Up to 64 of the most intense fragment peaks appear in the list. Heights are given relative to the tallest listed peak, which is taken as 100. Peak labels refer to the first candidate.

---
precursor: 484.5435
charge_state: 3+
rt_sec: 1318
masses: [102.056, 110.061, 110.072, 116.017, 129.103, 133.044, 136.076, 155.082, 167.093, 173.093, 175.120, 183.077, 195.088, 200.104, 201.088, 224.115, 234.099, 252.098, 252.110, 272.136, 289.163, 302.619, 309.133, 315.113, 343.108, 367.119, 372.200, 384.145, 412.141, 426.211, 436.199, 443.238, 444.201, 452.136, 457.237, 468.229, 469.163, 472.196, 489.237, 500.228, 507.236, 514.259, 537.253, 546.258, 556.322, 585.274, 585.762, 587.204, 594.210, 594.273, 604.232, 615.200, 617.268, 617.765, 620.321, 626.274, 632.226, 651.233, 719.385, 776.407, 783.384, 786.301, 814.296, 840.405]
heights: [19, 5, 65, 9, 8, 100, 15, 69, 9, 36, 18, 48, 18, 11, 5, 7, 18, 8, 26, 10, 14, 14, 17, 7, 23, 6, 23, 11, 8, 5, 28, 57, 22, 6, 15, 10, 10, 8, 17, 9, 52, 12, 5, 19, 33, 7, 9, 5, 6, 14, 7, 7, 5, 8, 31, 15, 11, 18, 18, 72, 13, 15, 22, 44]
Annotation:
175.120,y(1) +R
289.163,y(2) +N
436.199,y(3) +M[Oxidation]
507.236,y(4) +A
620.321,y(5) +L
783.384,y(6) +Y
840.405,y(7) +G
489.237,y(8) 2+ +H
546.258,y(10) 2+ +GG
626.274,y(11) 2+ +C[Carbamidomethyl]
201.088,b(2) +EA
272.136,y(2)-NH3
372.200,y(3)-CH4SO
443.238,y(4)-CH4SO
556.322,y(5)-CH4SO
719.385,y(6)-CH4SO
776.407,y(7)-CH4SO
457.237,y(8)-CH4SO 2+
514.259,y(10)-CH4SO 2+
594.273,y(11)-CH4SO 2+
617.765,y(11)-NH3 2+
183.077,b(2)-H2O
343.108,b(3)-H2O
594.210,b(6)-H2O
651.233,b(7)-H2O
814.296,b(8)-H2O
102.056,a(1)
173.093,a(2)
167.093,GH-CO internal
195.088,GH internal
252.110,GGH internal
309.133,GGHG internal
412.141,C[Carbamidomethyl]GGH internal
110.072,imm. H
133.044,imm. C(cam)
136.076,imm. Y
Assignment: EAC[Carbamidomethyl]GGHGYLAM[Oxidation]NR
Estimated probability: 0.99
Chemical formula: C58H90N20O20S2
Calculated mass: 1450.6082 Da
Precursor mass error: +0.3 ppm
Bonds covered: 10 of 12
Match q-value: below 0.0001
Stretches of unproven order: E1-A2

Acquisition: Species: Dicentrarchus labrax. The sample: material: liver; time: 85 days of feeding. Proteins were cut into peptides with trypsin. Note that the instrument was Q Exactive.